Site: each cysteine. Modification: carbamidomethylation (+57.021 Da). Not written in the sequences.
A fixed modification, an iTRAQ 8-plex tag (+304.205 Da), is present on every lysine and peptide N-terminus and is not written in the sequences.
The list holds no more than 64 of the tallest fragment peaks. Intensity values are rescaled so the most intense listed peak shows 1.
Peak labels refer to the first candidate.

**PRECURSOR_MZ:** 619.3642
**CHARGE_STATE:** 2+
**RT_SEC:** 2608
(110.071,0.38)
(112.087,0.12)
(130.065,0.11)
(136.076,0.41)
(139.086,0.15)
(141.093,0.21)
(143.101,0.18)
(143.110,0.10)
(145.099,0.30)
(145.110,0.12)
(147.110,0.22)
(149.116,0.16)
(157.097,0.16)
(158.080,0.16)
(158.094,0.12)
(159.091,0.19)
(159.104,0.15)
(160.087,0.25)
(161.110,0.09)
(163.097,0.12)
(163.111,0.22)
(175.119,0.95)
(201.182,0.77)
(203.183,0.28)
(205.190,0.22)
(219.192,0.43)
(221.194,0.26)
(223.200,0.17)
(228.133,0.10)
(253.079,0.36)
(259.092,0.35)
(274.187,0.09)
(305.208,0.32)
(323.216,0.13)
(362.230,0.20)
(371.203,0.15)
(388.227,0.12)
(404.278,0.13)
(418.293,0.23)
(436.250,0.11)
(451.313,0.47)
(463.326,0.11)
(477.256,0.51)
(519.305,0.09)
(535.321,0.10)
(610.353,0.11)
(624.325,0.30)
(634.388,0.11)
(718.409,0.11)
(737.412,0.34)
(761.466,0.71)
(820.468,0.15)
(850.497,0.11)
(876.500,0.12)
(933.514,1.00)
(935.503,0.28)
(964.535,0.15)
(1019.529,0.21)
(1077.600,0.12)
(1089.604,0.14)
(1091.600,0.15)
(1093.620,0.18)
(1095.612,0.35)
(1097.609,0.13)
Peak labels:
m/z 175.12: y1
m/z 274.19: y2
m/z 388.23: y3
m/z 761.47: y6
m/z 876.50: y7
m/z 362.23: b1
m/z 477.26: b2
m/z 624.33: b3
m/z 737.41: b4
m/z 850.50: b5
m/z 964.54: b6
m/z 158.09: y1-NH3
m/z 371.20: y3-NH3
m/z 610.35: p-H2O++
m/z 112.09: immonium R-NH3
Assignment: GDFLINVR
Confidence: confident
Not ruled out: none close
Mods: only the fixed ones
Elemental formula: C49[13C]7H92N15[15N]O15
Error: +0.4 ppm
Explained intensity: 27%
Bonds covered: 7 of 7
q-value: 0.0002
Termini: one end was not made by the enzyme
Order taken from the database: none

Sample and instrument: Sample source (organism): Penaeus vannamei. Sample details: material: hepatopancreas; treatment: white spot syndrome virus infection; time: 12 h post infection. The proteins were cleaved with trypsin. Spectra were acquired on Q Exactive HF.